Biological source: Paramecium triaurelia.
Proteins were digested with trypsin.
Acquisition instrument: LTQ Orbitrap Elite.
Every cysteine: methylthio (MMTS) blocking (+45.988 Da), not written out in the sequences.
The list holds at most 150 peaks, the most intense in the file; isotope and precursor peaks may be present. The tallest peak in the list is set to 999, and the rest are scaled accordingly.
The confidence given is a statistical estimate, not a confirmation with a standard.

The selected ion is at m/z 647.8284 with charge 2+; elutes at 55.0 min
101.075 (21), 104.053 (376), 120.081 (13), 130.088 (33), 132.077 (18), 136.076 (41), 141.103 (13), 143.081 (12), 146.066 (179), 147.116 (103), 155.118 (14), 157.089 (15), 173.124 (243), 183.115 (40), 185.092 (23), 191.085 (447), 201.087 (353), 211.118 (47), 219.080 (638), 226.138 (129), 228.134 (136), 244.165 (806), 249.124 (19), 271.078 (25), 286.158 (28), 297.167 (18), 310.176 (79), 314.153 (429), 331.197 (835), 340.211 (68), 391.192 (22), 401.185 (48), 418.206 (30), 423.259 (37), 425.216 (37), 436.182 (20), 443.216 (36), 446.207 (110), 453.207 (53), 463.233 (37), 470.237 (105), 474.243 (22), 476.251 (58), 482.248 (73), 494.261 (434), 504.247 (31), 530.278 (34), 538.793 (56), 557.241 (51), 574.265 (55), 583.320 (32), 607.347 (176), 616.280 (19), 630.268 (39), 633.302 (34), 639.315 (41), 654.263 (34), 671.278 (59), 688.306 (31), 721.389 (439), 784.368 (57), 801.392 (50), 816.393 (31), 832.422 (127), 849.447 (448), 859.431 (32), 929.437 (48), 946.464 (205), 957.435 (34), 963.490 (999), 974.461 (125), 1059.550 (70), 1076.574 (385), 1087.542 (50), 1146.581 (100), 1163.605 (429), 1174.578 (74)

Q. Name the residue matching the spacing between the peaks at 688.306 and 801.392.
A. For a gap of 113.086, the match is leucine or isoleucine (L/I), with residue mass 113.084.

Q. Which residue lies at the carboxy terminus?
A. K, lysine.

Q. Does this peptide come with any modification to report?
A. Modifications to report: none.

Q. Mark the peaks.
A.
y2+ +PK 244.165
y3+ +S 331.197
y4+ +Y 494.261
y5+ +I 607.347
y6+ +N 721.389
y7+ +Q 849.447
y8+ +N 963.490
y8++ 482.248
y9+ +L 1076.574
y9++ 538.793
y10+ +S 1163.605
b2+ +MS 219.080
b4+ +LN 446.207
b5+ +Q 574.265
b6+ +N 688.306
b7+ +I 801.392
y1-NH3+ 130.088
y4-H2O+ 476.251
y7-NH3+ 832.422
y8-NH3+ 946.464
y9-NH3+ 1059.550
y9-NH3++ 530.278
y10-NH3+ 1146.581
b3-H2O+ 314.153
b5-NH3+ 557.241
b6-NH3+ 671.278
b7-NH3+ 784.368
a2+ 191.085
precursor-NH3++ 639.315
int. SP 185.092
int. LN 228.134
int. LNQN 470.237
immonium M 104.053
immonium Y 136.076

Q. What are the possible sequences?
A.
1. MSLNQNIYSPK	99%

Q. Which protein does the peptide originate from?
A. Uncharacterized protein (POCTA_138.1.T0710179, A0A8S1VPL6, Paramecium octaurelia), residues 56 to 66; the same sequence is also encoded elsewhere (other genes: 3).

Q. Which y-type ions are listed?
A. y2, y3, y4, y5, y6, y7, y8, y9 and y10.

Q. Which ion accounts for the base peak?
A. At m/z 963.490 the ion is y8+, which denotes the last 8 residues (NQNIYSPK), charge 1+.